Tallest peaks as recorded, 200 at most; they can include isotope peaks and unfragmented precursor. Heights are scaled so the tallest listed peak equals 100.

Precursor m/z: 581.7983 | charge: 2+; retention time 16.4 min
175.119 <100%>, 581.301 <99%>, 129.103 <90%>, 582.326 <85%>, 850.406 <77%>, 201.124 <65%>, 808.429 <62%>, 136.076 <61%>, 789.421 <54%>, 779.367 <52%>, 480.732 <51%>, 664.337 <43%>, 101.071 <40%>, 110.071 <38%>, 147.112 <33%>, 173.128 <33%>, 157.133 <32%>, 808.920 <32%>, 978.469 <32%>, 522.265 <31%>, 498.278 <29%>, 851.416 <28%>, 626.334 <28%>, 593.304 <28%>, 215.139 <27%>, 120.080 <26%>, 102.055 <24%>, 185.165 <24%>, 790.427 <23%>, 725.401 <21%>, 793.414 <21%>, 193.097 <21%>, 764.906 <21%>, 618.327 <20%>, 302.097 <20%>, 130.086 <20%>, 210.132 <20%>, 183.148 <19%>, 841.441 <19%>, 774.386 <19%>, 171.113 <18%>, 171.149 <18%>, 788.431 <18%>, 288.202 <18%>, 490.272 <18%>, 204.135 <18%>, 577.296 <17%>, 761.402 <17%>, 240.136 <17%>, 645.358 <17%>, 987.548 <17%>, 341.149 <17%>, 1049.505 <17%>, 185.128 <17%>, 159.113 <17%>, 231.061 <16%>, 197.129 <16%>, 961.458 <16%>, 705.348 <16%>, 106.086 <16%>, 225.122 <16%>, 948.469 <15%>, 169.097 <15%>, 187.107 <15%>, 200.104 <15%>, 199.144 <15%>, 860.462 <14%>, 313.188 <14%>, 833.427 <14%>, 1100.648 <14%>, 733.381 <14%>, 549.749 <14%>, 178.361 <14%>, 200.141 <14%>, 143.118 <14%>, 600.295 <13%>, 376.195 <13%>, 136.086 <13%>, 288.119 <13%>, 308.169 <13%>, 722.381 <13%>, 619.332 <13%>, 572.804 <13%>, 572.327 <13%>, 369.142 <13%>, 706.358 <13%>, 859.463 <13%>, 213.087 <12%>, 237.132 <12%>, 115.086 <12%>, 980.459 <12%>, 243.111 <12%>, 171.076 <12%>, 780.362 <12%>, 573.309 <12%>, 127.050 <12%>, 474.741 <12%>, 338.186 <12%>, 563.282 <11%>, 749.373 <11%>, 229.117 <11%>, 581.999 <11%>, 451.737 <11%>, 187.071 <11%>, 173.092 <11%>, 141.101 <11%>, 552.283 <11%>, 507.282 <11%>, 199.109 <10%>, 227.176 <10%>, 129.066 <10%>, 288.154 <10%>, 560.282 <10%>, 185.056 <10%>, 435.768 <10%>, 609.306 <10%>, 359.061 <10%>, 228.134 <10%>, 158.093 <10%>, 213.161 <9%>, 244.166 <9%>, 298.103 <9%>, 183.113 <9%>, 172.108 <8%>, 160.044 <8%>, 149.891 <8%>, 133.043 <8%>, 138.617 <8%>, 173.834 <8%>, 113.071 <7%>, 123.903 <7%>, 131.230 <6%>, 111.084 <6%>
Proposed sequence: LAQADAAFAER [99%]
Formula: C50H79N15O17
Monoisotopic mass: 1161.5778 Da
Taxon: Vibrio cholerae
Residues whose order the peaks leave open: F8-E10
Fragment matches: y1+ at 175.119, y8+ at 850.406, y7+ at 779.367, y9-H2O++ at 480.732, y6+ at 664.337, immonium Q at 101.071, a2+ at 157.133, y9+ at 978.469, y4+ at 522.265, y8+ iso1 at 851.416, y5+ at 593.304, immonium F at 120.080, immonium E at 102.055, y10+ at 1049.505, b2+ at 185.128, b3+ at 313.188, b6-H2O+ at 552.283, y5-H2O++ at 288.154, y1-NH3+ at 158.093

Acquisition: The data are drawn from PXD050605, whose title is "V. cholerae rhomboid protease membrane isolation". Species sampled: Vibrio cholerae O1 biovar El Tor str. N16961. The sample: strain: N16961; material: membrane fraction; fraction: gel band 10. enzyme=trypsin. Data were collected on Orbitrap Fusion Lumos.